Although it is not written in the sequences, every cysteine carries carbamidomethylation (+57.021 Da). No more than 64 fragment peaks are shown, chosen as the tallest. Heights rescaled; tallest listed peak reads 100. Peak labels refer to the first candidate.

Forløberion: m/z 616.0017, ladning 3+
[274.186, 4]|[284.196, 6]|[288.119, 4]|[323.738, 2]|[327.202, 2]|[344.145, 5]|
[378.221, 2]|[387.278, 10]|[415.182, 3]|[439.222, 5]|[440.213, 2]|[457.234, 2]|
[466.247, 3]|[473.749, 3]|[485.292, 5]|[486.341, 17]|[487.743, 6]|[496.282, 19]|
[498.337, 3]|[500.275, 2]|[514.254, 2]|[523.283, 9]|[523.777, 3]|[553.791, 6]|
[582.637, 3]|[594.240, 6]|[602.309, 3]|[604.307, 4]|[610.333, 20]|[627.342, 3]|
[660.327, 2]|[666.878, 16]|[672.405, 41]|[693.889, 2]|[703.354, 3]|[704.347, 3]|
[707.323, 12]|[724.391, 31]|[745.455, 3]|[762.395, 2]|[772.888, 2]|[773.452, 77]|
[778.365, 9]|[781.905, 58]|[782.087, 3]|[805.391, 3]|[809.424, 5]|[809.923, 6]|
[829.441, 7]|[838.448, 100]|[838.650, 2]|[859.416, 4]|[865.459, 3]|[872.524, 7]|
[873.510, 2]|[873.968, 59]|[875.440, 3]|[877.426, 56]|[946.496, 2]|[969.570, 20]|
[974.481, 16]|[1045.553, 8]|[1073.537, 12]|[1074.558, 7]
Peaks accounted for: y2 +VR = 274.186, y3 +L = 387.278, y4 +V = 486.341, y6 +GE = 672.405, y7 +T = 773.452, y8 +V = 872.524, y9 +P = 969.570, y9++ = 485.292, y10++ +D[+21.9819] = 553.791, y11++ +L = 610.333, y12++ +I = 666.878, y13++ +D = 724.391, y14++ +D = 781.905, y15++ +L = 838.448, y16++ +A = 873.968, b3 +VAL = 284.196, b5 +DD = 514.254, b6 +I = 627.342, b8 +LD[+21.9819] = 877.426, b9 +P = 974.481, b10 +V = 1073.537, y7-H2O++ = 378.221, y14-H2O++ = 772.888, y15-H2O++ = 829.441, y16-NH3++ = 865.459, b8-H2O = 859.416, a10 = 1045.553, int. TGE = 288.119, int. LDD = 344.145, int. ALDD = 415.182
Hits:
1. VALDDILDPVTGEVLVR plus a sodium ion in place of a proton (+21.982 Da), site not determined [good, 90%]
From protein: DNA-directed RNA polymerase subunit beta' (rpoC, Q1D7U2); Location: 834-850; Organism: Myxococcus xanthus

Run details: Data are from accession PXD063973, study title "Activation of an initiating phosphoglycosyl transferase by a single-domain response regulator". Sample organism: Myxococcus xanthus DK 1622. The sample: strain: DK1622 background; material: cells. The proteins underwent trypsin digestion. Instrument: Orbitrap Exploris 480, HCD.